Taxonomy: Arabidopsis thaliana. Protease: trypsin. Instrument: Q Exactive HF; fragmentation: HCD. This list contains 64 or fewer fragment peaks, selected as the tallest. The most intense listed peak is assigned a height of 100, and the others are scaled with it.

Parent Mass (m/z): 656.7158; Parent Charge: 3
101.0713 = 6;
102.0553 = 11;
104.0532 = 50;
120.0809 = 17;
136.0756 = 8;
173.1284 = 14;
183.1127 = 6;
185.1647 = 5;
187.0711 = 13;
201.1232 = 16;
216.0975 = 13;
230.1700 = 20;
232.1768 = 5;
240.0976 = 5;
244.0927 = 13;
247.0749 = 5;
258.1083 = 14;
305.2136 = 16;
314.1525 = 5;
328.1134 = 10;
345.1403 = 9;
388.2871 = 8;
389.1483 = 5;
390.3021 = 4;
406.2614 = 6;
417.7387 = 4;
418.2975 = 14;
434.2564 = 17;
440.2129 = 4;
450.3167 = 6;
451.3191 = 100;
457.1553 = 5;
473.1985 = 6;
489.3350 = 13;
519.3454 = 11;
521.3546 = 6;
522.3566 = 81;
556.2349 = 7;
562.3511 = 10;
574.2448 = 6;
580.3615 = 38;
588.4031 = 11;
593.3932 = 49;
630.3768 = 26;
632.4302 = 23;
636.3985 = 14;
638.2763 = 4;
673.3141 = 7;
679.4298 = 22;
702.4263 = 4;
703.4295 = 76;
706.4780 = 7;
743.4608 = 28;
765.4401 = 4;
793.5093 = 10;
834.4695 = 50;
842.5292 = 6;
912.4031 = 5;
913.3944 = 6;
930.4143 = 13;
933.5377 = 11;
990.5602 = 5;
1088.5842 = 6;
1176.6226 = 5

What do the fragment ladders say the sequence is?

From precursor m/z 656.7158 and charge 3+, the neutral mass comes to 1967.126 Da.

y series, read from the C-terminus, beginning at water plus a proton (19.018):
y1 451.3191: +432.3013 = K(+304.21)
y2 580.3615: +129.0424 = E
y3 679.4298: +99.0683 = V
Between the last y ion and the whole peptide (MH+): 1288.70 = a gap of unknown composition

b series (read from the N-terminus; start 1.007, a proton):
b1 418.2975: +417.2902 = L/I with the terminal +304.21
b2 489.3350: +71.0375 = A
b3 588.4031: +99.0681 = V
b4 703.4295: +115.0264 = D
b5 834.4695: +131.0400 = M
b6 933.5377: +99.0682 = V
b7 990.5602: +57.0225 = G
b ion 1176.6226: +186.0624 = possibly W, or A + D, or E + G

Joining the ladders at b 1176.6226 and y 679.4298: 113.09 = L/I

Reading, N- to C-terminus: [TMTpro]-LAVDMVG[gap 186.0624]LVEK[TMTpro] (unresolved stretches are given as masses). Mass does not tell L from I, so L stands for either.

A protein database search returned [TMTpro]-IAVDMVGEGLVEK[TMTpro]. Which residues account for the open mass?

- EG: calculated 186.064, observed 186.0624
The peptide's calculated mass is 1967.126 Da.

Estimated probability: 99%
Assigned peaks: 451.3191: y1, 580.3615: y2, 679.4298: y3, 418.2975: b1, 489.3350: b2, 588.4031: b3, 703.4295: b4, 834.4695: b5, 933.5377: b6, 990.5602: b7, 1176.6226: b9, 562.3511: y2-H2O, 390.3021: a1, 187.0711: GE internal, 244.0927: GEG internal, 247.0749: DM internal, 102.0553: imm. E, 104.0532: imm. M, 305.2136: tag ion